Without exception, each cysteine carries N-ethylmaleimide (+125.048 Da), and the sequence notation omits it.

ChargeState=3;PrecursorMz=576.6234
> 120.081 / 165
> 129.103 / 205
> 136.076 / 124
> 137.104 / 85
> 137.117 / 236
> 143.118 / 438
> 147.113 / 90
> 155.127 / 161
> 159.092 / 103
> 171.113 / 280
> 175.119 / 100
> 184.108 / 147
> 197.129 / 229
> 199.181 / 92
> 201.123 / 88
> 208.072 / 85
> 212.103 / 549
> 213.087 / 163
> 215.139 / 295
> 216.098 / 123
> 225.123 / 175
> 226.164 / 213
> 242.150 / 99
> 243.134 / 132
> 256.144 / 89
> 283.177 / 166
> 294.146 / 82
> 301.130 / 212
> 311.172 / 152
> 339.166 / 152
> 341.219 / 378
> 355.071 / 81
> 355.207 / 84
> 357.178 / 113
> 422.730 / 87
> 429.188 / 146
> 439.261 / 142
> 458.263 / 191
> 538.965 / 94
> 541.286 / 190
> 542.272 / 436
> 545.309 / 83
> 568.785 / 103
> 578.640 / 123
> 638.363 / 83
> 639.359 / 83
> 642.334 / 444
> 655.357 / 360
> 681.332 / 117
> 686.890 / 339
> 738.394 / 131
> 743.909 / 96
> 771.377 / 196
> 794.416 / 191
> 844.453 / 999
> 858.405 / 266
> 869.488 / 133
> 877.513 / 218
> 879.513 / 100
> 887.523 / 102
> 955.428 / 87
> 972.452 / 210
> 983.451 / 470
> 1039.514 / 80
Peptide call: YHGAILTNSETWEAK(+8.01)
Certainty: almost certain
Modifications: a heavy SILAC label on K15 | Molecular formula: C71[13C]6H114N18[15N]2O25 | Error: +4.5 ppm | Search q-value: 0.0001 | Protein match: Granny smith, isoform F (grsm, A0A0C4FEI8) | Protein's organism: Drosophila melanogaster | Measured neutral mass: 1726.848 Da | Order taken from the database: Y1-H2, G3-A4
Fragment matches: 136.076: imm Y, 137.117: y1-H2O, 155.127: y1, 159.092: imm W, 226.164: y2, 242.150: GAI internal, 301.130: b2, 355.207: y3, 429.188: b4, 541.286: y4, 542.272: b5, 642.334: y5, 655.357: b6, 738.394: b7-H2O, 771.377: y6, 858.405: y7, 955.428: y8-NH3, 972.452: y8

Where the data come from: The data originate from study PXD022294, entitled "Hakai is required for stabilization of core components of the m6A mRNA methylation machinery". Species of origin: Drosophila melanogaster. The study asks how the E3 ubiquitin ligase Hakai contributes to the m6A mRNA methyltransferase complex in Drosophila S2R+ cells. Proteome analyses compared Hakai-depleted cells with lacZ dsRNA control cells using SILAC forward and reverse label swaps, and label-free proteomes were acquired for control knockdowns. The sample: strain: S2R+; material: cells; silac mix: Hakai knockdown (heavy) vs lacZ control knockdown (light), forward. Digestion of the proteins employed trypsin. The measurements used Q Exactive Plus as the mass spectrometer and HCD for fragmentation.